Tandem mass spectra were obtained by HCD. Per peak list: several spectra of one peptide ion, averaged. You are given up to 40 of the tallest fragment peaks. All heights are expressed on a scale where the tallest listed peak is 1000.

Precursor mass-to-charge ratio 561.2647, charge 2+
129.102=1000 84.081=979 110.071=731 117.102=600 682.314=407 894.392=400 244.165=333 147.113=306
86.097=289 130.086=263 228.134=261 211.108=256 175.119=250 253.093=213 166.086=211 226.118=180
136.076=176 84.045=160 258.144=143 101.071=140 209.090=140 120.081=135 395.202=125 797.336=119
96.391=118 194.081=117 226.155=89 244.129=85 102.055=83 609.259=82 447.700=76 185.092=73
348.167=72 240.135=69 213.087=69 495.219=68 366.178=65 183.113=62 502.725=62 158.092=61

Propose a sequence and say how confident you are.
VQPN(+0.98)GTEGYR
Reliability: almost certain, 99%

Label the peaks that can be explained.
84.045: E-H2O immonium
101.071: Q immonium
102.055: E immonium
136.076: Y immonium
158.092: y1-NH3
175.119: y1
211.108: b2-NH3
228.134: b2
395.202: y3
447.700: y8(2+)
502.725: y9-H2O(2+)
682.314: y6
797.336: y7
894.392: y8